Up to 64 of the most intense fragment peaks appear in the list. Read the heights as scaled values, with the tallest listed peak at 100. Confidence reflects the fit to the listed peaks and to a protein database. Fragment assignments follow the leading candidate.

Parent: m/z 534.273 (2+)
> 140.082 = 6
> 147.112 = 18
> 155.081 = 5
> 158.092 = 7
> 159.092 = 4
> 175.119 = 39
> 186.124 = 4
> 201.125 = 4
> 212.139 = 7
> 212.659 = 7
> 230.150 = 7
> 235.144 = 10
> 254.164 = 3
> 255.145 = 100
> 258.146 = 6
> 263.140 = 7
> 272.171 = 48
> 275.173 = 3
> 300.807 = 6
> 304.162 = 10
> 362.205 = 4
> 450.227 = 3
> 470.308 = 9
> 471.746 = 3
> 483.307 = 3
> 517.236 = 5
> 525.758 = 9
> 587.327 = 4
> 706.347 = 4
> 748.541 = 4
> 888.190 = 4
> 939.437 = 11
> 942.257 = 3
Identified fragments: 147.112 y1 | 939.437 y8 | 525.758 prec-NH3++ | 258.146 y2-NH3 | 186.124 b2 | 362.205 y3 | 706.347 b6 | 275.173 y2
Sequence: KGYEEVSQK (confidence 0.99)
Share of listed intensity explained: 16% | Bond coverage: 5 of 8 | Protein: ubiquitinyl hydrolase 1 (Otulin, B0BMY6) | Position in protein: 109-117 | Organism: Rattus norvegicus | Neutral mass: 1066.531 Da | Residues the ladder does not order: Y3-V6

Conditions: Source organism: Rattus norvegicus. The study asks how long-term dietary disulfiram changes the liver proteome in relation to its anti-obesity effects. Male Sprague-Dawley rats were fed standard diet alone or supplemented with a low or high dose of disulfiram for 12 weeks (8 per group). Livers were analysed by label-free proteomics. Enzyme: trypsin. Data were collected with HCD fragmentation on Q Exactive.